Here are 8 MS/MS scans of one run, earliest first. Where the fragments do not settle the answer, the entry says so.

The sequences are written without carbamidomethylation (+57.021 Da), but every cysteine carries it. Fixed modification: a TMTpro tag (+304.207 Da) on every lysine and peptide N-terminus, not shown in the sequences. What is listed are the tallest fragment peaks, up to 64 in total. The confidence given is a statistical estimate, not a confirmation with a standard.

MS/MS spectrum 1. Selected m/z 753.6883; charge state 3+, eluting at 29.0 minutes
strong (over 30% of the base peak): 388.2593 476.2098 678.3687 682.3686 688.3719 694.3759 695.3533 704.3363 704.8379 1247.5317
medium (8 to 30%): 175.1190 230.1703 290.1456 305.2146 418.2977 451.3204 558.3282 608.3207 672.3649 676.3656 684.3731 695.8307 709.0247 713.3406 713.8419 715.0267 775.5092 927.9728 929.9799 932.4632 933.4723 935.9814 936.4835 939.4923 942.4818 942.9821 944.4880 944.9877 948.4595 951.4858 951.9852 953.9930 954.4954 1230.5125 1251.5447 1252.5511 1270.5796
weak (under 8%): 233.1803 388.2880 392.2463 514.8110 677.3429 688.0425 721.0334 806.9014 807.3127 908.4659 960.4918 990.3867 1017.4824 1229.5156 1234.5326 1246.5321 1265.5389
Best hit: SSESPSS(ph)SPSS(ph)PARK (prob. 45%); alternatively SSESPS(ph)SSPSS(ph)PARK (prob. 25%); alternatively SSESPSS(ph)SPS(ph)SPARK (prob. 5%); alternatively SSESPSSS(ph)PSS(ph)PARK (prob. 5%)
Annotated peaks for the leading candidate: 451.32 is y1 +K, 775.51 is y4 +PAR, 388.26 is y4²⁺, 392.25 is b1 +S, 608.32 is b3 +SE, 695.35 is b4 +S, 1230.51 is b9, 514.81 is y7-H3PO4²⁺, 558.33 is y8-H3PO4²⁺, 677.34 is b4-H2O, 948.46 is b7-H3PO4, 721.03 is parent-H3PO4³⁺, 305.21 is cleaved tag

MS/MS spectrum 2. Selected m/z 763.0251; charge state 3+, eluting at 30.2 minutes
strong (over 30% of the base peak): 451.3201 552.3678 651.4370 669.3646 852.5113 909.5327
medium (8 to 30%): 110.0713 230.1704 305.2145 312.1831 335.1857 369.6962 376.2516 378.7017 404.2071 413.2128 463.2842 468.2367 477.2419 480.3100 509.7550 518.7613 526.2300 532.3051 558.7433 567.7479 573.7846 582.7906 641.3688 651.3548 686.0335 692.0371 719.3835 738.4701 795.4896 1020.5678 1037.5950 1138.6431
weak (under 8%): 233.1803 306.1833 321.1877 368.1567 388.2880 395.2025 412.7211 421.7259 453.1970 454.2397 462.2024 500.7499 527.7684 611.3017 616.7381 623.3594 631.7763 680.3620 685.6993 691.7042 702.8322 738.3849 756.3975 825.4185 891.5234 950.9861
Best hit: ASS(ph)HSS(ph)QTQGGGSVTK (prob. 95%)
Annotated peaks: 451.32 is y1 +K, 552.37 is y2 +T, 651.44 is y3 +V, 738.47 is y4 +S, 795.49 is y5 +G, 852.51 is y6 +G, 909.53 is y7 +G, 1037.60 is y8 +Q, 1138.64 is y9 +T, 376.25 is b1 +A, 463.28 is b2 +S, 891.52 is y7-H2O, 1020.57 is y8-NH3, 532.31 is b3-H3PO4, 669.36 is b4-H3PO4, 335.19 is b4-H3PO4²⁺, 756.40 is b5-H3PO4, 378.70 is b5-H3PO4²⁺, 462.20 is b6-H3PO4²⁺, 526.23 is b7-H3PO4²⁺, 616.74 is b8-H2O²⁺, 110.07 is Imm-H, 305.21 is cleaved tag

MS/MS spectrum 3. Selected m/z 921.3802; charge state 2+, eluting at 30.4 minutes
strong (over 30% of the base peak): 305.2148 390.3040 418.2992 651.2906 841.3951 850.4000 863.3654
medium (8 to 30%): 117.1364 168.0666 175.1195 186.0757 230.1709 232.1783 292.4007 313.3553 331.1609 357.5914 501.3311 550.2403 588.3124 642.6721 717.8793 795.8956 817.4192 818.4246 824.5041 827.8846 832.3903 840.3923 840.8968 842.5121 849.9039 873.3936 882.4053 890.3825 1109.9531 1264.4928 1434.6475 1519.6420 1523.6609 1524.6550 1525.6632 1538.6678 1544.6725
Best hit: IM(ox)SCS(ph)PDTQCSR (prob. 70%); alternatively IM(ox)S(ph)CSPDTQCSR (prob. 15%)
Annotated peaks for the leading candidate: 175.12 is y1 +R, 550.24 is y4 +QCS, 651.29 is y5 +T, 863.37 is y7 +PD, 418.30 is b1 +I, 390.30 is a1, 305.21 is cleaved tag

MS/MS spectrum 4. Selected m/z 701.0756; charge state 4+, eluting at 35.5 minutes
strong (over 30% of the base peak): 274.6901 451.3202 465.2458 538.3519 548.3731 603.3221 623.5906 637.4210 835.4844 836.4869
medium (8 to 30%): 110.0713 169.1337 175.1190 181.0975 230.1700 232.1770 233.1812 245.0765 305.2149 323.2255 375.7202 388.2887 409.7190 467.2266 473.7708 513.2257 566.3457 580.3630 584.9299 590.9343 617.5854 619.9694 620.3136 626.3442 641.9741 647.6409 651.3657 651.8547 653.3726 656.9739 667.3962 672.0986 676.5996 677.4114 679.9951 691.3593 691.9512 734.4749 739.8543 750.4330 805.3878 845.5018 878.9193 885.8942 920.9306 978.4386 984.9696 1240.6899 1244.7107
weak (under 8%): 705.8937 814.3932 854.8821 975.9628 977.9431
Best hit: KQDSS(ph)DEDDDDDEAPK (prob. 45%); alternatively KQDS(ph)SDEDDDDDEAPK (prob. 45%)
Annotated peaks for the leading candidate: 451.32 is y1 +K, 548.37 is y2 +P, 274.69 is y2²⁺, 739.85 is b7²⁺, 854.88 is b9²⁺ +DD, 626.34 is b6-H3PO4²⁺, 978.44 is b12-H3PO4²⁺, 305.21 is cleaved tag

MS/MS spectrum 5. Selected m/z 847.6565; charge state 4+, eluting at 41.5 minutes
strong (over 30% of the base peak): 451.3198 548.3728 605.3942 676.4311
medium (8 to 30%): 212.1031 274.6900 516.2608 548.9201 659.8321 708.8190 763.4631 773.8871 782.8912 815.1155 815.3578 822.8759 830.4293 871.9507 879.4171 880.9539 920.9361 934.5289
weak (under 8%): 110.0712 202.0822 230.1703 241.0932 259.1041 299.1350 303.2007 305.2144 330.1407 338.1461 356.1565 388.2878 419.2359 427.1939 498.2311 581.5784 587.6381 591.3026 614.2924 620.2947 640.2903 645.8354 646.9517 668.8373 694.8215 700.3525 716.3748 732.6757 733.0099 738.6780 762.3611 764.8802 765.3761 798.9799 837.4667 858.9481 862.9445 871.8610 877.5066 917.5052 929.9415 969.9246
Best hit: SRSHT(ph)S(ph)EGAHLDITPNSGAAGNSAGPK (prob. 20%); alternatively S(ph)RSHTS(ph)EGAHLDITPNSGAAGNSAGPK (prob. 20%); alternatively SRS(ph)HTS(ph)EGAHLDITPNSGAAGNSAGPK (prob. 20%); alternatively S(ph)RSHT(ph)SEGAHLDITPNSGAAGNSAGPK (prob. 15%)
Annotated peaks for the leading candidate: 451.32 is y1 +K, 548.37 is y2 +P, 274.69 is y2²⁺, 605.39 is y3 +G, 303.20 is y3²⁺, 676.43 is y4 +A, 763.46 is y5 +S, 877.51 is y6 +N, 934.53 is y7 +G, 716.37 is y13²⁺, 880.95 is y16²⁺ +DIT, 871.86 is b12²⁺, 581.58 is b12³⁺, 917.51 is y7-NH3, 871.95 is y16-H2O²⁺, 640.29 is b9-H3PO4²⁺, 708.82 is b10-H3PO4²⁺, 822.88 is b12-H3PO4²⁺, 879.42 is b13-H3PO4²⁺, 929.94 is b14-H3PO4²⁺, 969.92 is b14-H2O²⁺, 202.08 is internal NS, 212.10 is internal PN, 241.09 is internal NSG-H2O, 259.10 is internal NSG, 299.14 is internal PNS, 330.14 is internal NSGA, 356.16 is internal PNSG, 427.19 is internal PNSGA, 498.23 is internal PNSGAA, 110.07 is Imm-H, 305.21 is cleaved tag

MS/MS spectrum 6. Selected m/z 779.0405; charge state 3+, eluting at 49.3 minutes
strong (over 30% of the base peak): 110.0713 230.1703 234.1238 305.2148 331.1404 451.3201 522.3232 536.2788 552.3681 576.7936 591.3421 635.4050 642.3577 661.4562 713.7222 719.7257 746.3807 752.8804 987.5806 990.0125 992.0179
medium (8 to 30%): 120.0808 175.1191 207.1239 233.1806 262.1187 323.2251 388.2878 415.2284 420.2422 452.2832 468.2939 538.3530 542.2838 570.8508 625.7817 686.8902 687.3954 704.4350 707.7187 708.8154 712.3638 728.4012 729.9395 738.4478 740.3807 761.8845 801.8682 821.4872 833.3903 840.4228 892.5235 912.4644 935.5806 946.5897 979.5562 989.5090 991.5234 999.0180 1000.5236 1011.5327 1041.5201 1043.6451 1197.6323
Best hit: FMEQSRS(ph)PSVS(ph)PSK (prob. 90%); alternatively FMEQSRS(ph)PS(ph)VSPSK (prob. 10%)
Annotated peaks for the leading candidate: 451.32 is y1 +K, 538.35 is y2 +S, 635.41 is y3 +P, 452.28 is b1 +F, 712.36 is b3 +ME, 840.42 is b4 +Q, 542.28 is b6²⁺ +SR, 625.78 is b7²⁺ +S(ph), 987.58 is y7-H3PO4, 576.79 is b7-H3PO4²⁺, 708.82 is b9-H2O²⁺, 801.87 is b11-H3PO4²⁺, 746.38 is parent-H3PO4³⁺, 120.08 is Imm-F, 305.21 is cleaved tag

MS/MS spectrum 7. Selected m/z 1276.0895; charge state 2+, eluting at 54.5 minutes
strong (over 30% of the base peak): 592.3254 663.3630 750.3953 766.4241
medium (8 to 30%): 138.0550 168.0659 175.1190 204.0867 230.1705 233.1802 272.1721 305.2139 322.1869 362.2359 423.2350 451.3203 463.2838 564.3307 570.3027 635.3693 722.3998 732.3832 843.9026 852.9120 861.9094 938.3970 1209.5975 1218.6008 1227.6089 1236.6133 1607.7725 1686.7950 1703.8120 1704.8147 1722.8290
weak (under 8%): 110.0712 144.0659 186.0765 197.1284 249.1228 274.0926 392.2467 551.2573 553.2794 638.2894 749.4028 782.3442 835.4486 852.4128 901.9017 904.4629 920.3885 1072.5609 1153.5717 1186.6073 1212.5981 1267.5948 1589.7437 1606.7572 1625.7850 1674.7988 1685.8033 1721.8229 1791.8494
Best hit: GTEASPPQNNSGSSS(ph)PVFTFR (prob. 95%)
Annotated peaks: 175.12 is y1 +R, 322.19 is y2 +F, 423.24 is y3 +T, 570.30 is y4 +F, 766.42 is y6 +PV, 362.24 is b1 +G, 463.28 is b2 +T, 592.33 is b3 +E, 663.36 is b4 +A, 750.40 is b5 +S, 1072.56 is b8 +PPQ, 1186.61 is b9 +N, 553.28 is y4-NH3, 749.40 is y6-NH3, 835.45 is y7-H3PO4, 1153.57 is y11-H3PO4, 1606.76 is y15-H3PO4, 1703.81 is y16-H3PO4, 852.41 is y16-H3PO4²⁺, 732.38 is b5-H2O, 564.33 is a3, 635.37 is a4, 722.40 is a5, 197.13 is internal PV, 249.12 is internal FT, 551.26 is internal PPQNN, 638.29 is internal PPQNNS, 305.21 is cleaved tag, 1607.77 is y15-H3PO4 iso1, 1704.81 is y16-H3PO4 iso1

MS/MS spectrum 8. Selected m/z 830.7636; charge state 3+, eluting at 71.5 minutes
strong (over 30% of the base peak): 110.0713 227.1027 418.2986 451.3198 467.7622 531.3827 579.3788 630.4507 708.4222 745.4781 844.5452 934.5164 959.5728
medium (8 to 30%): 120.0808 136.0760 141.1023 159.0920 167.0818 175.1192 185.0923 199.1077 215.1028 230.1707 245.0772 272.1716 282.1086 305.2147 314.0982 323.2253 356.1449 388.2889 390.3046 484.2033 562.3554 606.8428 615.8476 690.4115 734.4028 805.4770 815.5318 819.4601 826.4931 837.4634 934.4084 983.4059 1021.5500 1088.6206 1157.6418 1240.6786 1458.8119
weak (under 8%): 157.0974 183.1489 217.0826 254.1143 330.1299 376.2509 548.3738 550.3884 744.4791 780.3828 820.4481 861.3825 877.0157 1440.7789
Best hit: LLVDVDES(ph)TLSPEEQK (prob. 60%); alternatively LLVDVDEST(ph)LSPEEQK (prob. 35%)
Annotated peaks for the leading candidate: 451.32 is y1 +K, 579.38 is y2 +Q, 708.42 is y3 +E, 837.46 is y4 +E, 934.52 is y5 +P, 467.76 is y5²⁺, 1021.55 is y6 +S, 418.30 is b1 +L, 531.38 is b2 +L, 630.45 is b3 +V, 745.48 is b4 +D, 844.55 is b5 +V, 959.57 is b6 +D, 1088.62 is b7 +E, 562.36 is y2-NH3, 690.41 is y3-H2O, 819.46 is y4-H2O, 1157.64 is b8-H3PO4, 1458.81 is b11-H3PO4, 390.30 is a1, 157.10 is internal SP-CO, 167.08 is internal SP-H2O, 185.09 is internal SP, 199.11 is internal PE-CO, 215.10 is internal VD, 217.08 is internal DE-CO, 227.10 is internal PE, 245.08 is internal DE, 330.13 is internal DVD, 356.14 is internal PEE, 484.20 is internal PEEQ, 305.21 is cleaved tag

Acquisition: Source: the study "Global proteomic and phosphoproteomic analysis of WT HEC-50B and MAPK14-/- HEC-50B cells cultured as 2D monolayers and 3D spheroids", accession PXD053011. Taxonomy: Homo sapiens. Protein cleavage by trypsin. Instrument = Orbitrap Exploris 480; fragmentation = HCD.